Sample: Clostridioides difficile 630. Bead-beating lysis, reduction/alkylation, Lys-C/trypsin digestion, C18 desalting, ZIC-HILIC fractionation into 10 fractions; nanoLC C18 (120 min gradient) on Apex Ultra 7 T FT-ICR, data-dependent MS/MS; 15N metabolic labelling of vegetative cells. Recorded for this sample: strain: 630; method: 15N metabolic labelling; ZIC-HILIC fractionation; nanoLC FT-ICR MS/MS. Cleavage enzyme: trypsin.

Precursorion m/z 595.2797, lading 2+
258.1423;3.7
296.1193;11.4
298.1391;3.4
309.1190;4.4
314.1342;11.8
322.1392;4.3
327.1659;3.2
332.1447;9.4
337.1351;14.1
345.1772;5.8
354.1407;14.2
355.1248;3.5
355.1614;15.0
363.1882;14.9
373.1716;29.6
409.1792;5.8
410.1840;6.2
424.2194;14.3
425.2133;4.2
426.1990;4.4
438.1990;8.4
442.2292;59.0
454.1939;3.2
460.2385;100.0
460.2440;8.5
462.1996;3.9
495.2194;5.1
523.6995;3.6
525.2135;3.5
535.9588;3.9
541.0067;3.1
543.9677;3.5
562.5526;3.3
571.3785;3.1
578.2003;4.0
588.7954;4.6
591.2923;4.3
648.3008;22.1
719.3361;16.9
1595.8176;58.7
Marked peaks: {"y3 +SEK": 363.19, "y4 +P": 460.24, "y6 +GM": 648.30, "y7 +A": 719.34, "y2-H2O": 258.14, "y3-H2O": 345.18, "y4-H2O": 442.23, "b4-NH3": 454.19, "int(PSE)": 314.13}
ID: NLENAGMPSEK
Conf.: almost certain, 99%
Other candidates: none in contention
Modified residues: none
Matched intensity: 47%
Organism: Clostridioides difficile
Neutral mass: 1188.545 Da
Residues whose order the peaks leave open: N1-N4, G6-M7, S9-K11